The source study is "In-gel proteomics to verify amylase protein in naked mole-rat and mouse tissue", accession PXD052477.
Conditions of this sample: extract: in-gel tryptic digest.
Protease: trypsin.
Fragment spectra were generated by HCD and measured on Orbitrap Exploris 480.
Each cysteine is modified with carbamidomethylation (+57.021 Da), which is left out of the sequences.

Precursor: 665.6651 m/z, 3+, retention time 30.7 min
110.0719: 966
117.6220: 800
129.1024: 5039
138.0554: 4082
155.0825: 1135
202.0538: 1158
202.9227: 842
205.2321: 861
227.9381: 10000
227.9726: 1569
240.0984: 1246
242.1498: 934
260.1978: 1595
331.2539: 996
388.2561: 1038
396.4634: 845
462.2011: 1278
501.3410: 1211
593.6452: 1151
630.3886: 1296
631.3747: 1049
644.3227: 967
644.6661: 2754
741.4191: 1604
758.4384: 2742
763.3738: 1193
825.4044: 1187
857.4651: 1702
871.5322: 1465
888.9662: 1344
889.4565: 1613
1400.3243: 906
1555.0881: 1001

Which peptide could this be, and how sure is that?
AM[Oxidation]KDEEKM[Oxidation]EIQELQLK
Assignment confidence: 0.99

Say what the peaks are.
260.1978,y2
388.2561,y3
501.3410,y4
630.3886,y5
758.4384,y6
871.5322,y7
888.9662,y14++
462.2011,b4
129.1024,y1-H2O
741.4191,y6-NH3
155.0825,b2-CH4SO

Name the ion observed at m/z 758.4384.
For m/z 758.4384, the assignment is y6: the last 6 residues (QELQLK), charge 1+.

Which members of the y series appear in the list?
y2, y3, y4, y5, y6, y7 and y14.

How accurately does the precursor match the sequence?
The m/z should be 665.6640 in theory, so the error is +1.7 ppm.

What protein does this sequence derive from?
Tropomyosin alpha-4 chain (GW7_08350, G5C2V2, Heterocephalus glaber), residues 395 to 410 (other genes whose proteins hold it: 3).